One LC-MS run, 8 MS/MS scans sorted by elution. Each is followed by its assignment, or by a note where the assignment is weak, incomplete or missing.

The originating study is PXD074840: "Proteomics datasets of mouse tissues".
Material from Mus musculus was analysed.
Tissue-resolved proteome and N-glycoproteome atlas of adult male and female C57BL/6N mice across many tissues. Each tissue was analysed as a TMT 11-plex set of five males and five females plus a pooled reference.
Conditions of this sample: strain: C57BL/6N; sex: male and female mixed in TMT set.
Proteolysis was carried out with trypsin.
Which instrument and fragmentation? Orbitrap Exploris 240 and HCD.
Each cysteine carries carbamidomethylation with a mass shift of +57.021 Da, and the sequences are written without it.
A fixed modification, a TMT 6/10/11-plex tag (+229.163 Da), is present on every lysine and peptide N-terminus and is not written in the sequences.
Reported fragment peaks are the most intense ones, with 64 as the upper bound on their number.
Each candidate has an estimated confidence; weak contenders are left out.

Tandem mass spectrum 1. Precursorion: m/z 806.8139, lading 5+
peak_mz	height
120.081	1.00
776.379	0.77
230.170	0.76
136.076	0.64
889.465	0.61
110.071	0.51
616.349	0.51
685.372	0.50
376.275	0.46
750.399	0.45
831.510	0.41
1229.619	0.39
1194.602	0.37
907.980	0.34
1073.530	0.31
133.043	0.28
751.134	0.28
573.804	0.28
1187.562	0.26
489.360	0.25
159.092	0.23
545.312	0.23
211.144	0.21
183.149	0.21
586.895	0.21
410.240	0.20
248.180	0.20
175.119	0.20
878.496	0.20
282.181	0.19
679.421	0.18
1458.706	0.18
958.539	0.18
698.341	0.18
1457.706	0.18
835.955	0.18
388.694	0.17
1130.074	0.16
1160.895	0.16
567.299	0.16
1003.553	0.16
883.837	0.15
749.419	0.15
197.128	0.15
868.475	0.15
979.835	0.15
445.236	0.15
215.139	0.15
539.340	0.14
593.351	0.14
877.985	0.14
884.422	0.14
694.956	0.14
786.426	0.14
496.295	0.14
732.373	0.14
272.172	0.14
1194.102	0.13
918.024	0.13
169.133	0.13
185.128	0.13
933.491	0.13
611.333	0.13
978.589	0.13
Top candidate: SEVACLLASSDPLAQISEDKPYAELWMGTHPR, very likely, 90%
Ions assigned:
ion	m/z
imm. H	110.071
imm. C(cam)	133.043
imm. Y	136.076
imm. W	159.092
y1	175.119
cleaved tag	230.170
y2	272.172
PLA internal	282.181
PLAQ internal	410.240
b3	545.312
y5	567.299
b4	616.349
y6	698.341
b5	776.379
y7	884.422
b6	889.465
y13++	907.980
y16++	1073.530
y17++	1130.074
y18++	1194.102
y18++ isotope	1194.602
y19++	1229.619
y12	1457.706
y12 isotope	1458.706

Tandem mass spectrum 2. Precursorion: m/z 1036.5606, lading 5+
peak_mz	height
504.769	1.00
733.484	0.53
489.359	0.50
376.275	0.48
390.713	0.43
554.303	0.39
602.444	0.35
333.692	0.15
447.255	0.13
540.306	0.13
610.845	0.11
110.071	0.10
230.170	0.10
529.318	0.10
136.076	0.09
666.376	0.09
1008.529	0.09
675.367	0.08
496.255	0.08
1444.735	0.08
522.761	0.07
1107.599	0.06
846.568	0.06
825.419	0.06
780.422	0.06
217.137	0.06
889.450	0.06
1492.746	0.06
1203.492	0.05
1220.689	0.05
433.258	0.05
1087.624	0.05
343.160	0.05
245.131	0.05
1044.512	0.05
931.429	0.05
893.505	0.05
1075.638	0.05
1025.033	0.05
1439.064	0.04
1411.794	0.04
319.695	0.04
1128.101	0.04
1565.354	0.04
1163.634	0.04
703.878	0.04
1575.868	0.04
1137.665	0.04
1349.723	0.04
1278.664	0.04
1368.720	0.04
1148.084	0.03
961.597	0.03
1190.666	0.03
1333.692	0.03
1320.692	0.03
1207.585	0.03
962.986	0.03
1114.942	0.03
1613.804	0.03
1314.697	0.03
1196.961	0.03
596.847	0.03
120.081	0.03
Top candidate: LGEHNIDVLEGNEQFINAAKIITH(ox)PNFNGNTLDNDIMLIK, toss-up, 60%; LGEHNIDVLEGNEQFINAAKIITHP(ox)NFNGNTLDNDIMLIK, long shot, 35%
Ions assigned (first sequence):
ion	m/z
imm. H	110.071
imm. F	120.081
IM-CO internal	217.137
cleaved tag	230.170
IM internal	245.131
b4++	333.692
NID internal	343.160
y1	376.275
b5++	390.713
b6++	447.255
y2	489.359
b7-NH3++	496.255
b7++	504.769
b3	529.318
b8++	554.303
y3	602.444
b9++	610.845
b4	666.376
b10++	675.367
b11++	703.878
y4	733.484
b5	780.422
b13++	825.419
y5	846.568
b14++	889.450
b6	893.505
y6	961.597
b15++	962.986
b7	1008.529
y7	1075.638
b8	1107.599
b26+++	1114.942
y8	1190.666
b9	1220.689
b10	1349.723
b33+++	1368.720
y12	1575.868

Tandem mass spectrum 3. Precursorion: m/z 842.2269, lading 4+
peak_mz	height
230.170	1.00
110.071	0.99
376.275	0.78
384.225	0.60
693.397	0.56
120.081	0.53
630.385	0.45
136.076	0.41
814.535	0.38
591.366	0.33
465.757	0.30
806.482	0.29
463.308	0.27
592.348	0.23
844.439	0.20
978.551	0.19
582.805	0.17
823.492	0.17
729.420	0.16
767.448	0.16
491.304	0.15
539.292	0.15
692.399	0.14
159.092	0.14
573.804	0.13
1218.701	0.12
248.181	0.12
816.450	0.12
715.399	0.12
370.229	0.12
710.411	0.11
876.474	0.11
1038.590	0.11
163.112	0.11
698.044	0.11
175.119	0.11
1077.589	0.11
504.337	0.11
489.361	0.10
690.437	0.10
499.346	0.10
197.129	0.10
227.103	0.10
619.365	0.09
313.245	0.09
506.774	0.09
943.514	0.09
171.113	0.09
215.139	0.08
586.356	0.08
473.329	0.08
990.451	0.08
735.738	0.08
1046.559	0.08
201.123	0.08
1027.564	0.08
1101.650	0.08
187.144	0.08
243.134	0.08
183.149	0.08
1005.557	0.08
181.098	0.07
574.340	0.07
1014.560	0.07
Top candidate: VIGMHYFSPVDKMQLLEIITTDK, near certain, 99%
Ions assigned:
ion	m/z
imm. H	110.071
imm. F	120.081
imm. Y	136.076
IG internal	171.113
IT-CO internal	187.144
PV internal	197.129
IT internal	215.139
cleaved tag	230.170
LE internal	243.134
y1	376.275
b5++	384.225
b6++	465.757
y2	491.304
b3	499.346
b7++	539.292
b8-H2O++	573.804
y3-H2O	574.340
b8++	582.805
y3	592.348
b4	630.385
y4	693.397
b14+++	698.044
b15+++	735.738
b5	767.448
y5	806.482
b17+++	816.450
b14++	1046.559
b7	1077.589
y15++	1101.650
y17++	1218.701

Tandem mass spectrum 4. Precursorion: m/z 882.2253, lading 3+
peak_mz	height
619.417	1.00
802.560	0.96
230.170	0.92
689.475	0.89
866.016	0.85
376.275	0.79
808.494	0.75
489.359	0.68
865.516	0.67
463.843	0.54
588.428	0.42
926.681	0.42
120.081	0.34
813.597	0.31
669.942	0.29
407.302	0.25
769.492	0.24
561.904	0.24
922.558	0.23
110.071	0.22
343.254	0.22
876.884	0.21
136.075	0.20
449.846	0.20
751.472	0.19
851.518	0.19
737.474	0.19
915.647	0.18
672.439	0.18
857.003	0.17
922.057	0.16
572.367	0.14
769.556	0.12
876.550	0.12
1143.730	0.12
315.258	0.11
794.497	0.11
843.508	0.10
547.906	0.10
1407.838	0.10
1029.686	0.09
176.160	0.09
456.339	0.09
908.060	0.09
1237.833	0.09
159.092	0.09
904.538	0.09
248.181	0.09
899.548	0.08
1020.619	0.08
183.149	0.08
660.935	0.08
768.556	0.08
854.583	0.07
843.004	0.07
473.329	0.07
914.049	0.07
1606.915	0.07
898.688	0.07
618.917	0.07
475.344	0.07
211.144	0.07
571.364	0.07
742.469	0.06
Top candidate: LLKIPVDTYNNILTVLK, near certain, 99%
Ions assigned:
ion	m/z
imm. Y	136.075
IP-CO internal	183.149
IP internal	211.144
cleaved tag	230.170
a1	315.258
b1	343.254
y1	376.275
b3++	407.302
b2	456.339
b4++	463.843
y2	489.359
b6++	561.904
y8++	572.367
y3	588.428
b7++	619.417
b8-H2O++	660.935
b8++	669.942
y4	689.475
b9-H2O++	742.469
b9++	751.472
y5	802.560
b10++	808.494
b3	813.597
b11-NH3++	857.003
b11++	865.516
b11++ isotope	866.016
prec-NH3+++	876.550
prec-NH3+++ isotope	876.884
a4	898.688
y6	915.647
b12++	922.057
b12++ isotope	922.558
b4	926.681
b14-NH3++	1020.619
y7	1029.686
y8	1143.730
b7	1237.833
y10	1407.838

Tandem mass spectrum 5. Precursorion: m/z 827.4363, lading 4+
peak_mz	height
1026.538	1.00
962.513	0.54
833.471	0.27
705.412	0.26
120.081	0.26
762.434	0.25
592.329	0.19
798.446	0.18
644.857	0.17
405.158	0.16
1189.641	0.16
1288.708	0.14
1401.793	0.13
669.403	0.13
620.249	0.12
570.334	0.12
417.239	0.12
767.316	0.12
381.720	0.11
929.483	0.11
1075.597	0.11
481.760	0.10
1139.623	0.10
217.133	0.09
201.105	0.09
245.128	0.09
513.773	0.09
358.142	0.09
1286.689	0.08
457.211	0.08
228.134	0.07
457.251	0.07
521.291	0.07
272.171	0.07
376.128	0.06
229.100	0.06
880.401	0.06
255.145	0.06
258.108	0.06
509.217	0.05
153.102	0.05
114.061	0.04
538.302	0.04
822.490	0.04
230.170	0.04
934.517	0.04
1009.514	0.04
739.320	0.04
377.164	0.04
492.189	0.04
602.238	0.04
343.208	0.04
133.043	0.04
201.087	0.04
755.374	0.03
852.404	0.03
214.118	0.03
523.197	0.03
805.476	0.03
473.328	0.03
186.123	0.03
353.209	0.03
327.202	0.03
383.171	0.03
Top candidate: YQALGAELNVLPFCSQFIPMEVINAPR, near certain, 99%
Ions assigned:
ion	m/z
imm. F	120.081
imm. C(cam)	133.043
NV-CO internal	186.123
AE internal	201.087
PM-CO internal	201.105
NV internal	214.118
PF-CO internal	217.133
LN internal	228.134
PM internal	229.100
cleaved tag	230.170
PF internal	245.128
y2-NH3	255.145
GAE internal	258.108
y2	272.171
LNV internal	327.202
y3	343.208
PME internal	358.142
CSQ internal	376.128
PFC internal	405.158
PMEV internal	457.211
y4	457.251
PFCS internal	492.189
y9++	513.773
b2	521.291
FCSQ internal	523.197
y5	570.334
b3	592.329
PFCSQ internal	620.249
y6	669.403
b4	705.412
b5	762.434
PFCSQF internal	767.316
y7	798.446
a6	805.476
b6	833.471
y8	929.483
a7	934.517
b7	962.513
y9-NH3	1009.514
y9	1026.538
b8	1075.597
y10	1139.623
b9	1189.641
y11	1286.689
b10	1288.708
b11	1401.793

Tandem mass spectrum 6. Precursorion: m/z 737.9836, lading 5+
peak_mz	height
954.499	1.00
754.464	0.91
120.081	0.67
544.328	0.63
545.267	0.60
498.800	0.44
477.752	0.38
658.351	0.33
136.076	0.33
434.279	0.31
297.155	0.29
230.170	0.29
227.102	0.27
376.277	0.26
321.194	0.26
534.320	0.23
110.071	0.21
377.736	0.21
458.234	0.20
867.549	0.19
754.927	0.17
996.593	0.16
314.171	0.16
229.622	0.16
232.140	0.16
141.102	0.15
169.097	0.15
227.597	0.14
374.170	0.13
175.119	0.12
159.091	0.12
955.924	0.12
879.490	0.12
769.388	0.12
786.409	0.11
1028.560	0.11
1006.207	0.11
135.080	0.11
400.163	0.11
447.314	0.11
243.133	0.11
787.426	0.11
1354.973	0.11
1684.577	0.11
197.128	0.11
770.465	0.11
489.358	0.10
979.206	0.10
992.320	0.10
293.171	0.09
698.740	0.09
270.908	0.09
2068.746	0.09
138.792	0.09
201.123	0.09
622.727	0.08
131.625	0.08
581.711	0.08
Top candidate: AATAPLLEAVDNLSAFASNPEFSSVPAQISPEGR, very likely, 90%
Ions assigned:
ion	m/z
imm. F	120.081
AP-CO internal	141.102
AP internal	169.097
y1	175.119
VP internal	197.128
LS internal	201.123
PE internal	227.102
y4++	229.622
cleaved tag	230.170
y2	232.140
LE internal	243.133
PAQ internal	297.155
LEA internal	314.171
PEF internal	374.170
y4	458.234
y9++	477.752
b4	544.328
y5	545.267
y6	658.351
b6	754.464
y7-NH3	769.388
y7	786.409
b7	867.549
y9	954.499
b8	996.593

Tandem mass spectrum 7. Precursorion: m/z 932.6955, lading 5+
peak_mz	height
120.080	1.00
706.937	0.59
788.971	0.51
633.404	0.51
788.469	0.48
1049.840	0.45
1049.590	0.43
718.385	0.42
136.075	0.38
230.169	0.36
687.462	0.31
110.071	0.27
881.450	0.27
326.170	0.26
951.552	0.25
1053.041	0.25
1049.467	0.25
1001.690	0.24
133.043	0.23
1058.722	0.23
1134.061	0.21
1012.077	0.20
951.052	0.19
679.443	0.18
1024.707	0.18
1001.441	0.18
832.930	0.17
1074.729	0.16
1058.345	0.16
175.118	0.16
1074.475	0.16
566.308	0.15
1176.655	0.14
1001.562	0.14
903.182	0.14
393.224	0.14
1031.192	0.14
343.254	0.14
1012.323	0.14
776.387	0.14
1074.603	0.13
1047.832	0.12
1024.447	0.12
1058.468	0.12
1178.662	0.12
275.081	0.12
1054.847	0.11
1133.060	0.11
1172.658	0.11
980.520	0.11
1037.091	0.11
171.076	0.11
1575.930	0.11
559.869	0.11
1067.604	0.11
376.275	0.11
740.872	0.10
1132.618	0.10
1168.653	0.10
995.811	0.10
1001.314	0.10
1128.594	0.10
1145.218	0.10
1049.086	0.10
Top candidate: GKYVVLFFYPLDFTFVCPTEIIAFSDHAEDFRK, very likely, 90%
Ions assigned:
ion	m/z
imm. H	110.071
imm. F	120.080
imm. C(cam)	133.043
imm. Y	136.075
cleaved tag	230.169
PLD internal	326.170
y1	376.275
b6++	559.869
y7++	566.308
b7++	633.404
y3	679.443
b8++	706.937
y10++	740.872
y11++	776.387
b9++	788.469
b9++ isotope	788.971
y12++	832.930
b12++	951.052
b12++ isotope	951.552
y16++	1053.041
y17++	1133.060
b9	1575.930

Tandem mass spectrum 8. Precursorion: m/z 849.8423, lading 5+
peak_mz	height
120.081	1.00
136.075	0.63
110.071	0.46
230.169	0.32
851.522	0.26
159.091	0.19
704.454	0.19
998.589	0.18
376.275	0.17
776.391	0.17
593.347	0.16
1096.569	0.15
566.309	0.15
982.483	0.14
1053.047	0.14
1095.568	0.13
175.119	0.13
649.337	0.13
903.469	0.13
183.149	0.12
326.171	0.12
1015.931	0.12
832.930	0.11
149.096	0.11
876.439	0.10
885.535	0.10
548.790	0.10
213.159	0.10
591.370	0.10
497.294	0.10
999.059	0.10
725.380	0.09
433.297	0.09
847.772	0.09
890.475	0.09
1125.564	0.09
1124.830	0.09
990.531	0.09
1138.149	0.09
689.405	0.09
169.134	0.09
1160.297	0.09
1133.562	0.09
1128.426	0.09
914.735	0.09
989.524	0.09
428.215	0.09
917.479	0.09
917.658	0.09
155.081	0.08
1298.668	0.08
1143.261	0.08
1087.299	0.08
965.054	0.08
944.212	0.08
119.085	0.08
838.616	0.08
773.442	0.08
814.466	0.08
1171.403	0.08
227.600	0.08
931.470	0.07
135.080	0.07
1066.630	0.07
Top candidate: YVVLFFYPLDFTFVCPTEIIAFSDHAEDFRK, very likely, 90%
Ions assigned:
ion	m/z
imm. H	110.071
imm. F	120.081
imm. Y	136.075
VL internal	213.159
cleaved tag	230.169
PLD internal	326.171
y1	376.275
y7++	566.309
b3	591.370
b4	704.454
y11++	776.391
y12++	832.930
b5	851.522
b6	998.589
y16++	1053.047